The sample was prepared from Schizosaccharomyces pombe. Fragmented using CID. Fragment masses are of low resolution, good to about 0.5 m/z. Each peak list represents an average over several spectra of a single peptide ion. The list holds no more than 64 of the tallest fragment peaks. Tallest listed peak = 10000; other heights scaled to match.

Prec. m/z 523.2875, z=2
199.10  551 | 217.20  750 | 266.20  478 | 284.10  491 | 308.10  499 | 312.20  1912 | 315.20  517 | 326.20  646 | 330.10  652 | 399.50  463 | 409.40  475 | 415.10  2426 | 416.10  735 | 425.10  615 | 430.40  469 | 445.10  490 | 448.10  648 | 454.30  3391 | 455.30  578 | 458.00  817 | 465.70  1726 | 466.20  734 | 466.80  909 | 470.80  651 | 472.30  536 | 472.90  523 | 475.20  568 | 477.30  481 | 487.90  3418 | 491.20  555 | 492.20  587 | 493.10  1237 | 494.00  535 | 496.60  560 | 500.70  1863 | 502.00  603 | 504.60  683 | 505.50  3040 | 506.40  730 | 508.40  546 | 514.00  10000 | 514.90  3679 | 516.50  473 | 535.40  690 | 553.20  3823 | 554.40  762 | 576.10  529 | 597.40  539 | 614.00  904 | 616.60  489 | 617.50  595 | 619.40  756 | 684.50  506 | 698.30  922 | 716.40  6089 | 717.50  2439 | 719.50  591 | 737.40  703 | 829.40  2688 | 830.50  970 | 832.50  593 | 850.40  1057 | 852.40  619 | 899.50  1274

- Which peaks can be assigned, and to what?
  precursor-18^2 at 514.00, y6 at 716.40, y5 at 553.20, y4 at 454.30, y7 at 829.40, y6 13C at 717.50, y7^2 at 415.10, b3-18 at 312.20, y8^2 at 465.70, b8 at 899.50, b4 at 493.10, y7 13C at 830.50, b2 at 217.20, b3 at 330.10, y4 13C at 455.30, b4-18 at 475.20, b2-18 at 199.10, b4 13C at 494.00, y2 at 284.10, y2-18 at 266.20

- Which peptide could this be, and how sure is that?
  DTLYVGLHK
ID confidence: almost certain, 99%
Close rivals: none found

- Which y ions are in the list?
  y2, y4, y5, y6, y7 and y8.

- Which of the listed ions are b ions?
  b2, b3, b4 and b8.

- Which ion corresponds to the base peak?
  The peak at m/z 514.00 comes from precursor-18^2, that is, the whole peptide after loss of water.

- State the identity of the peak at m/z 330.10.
  The m/z 330.10 peak is b3, meaning the first 3 residues (DTL), charge 1+.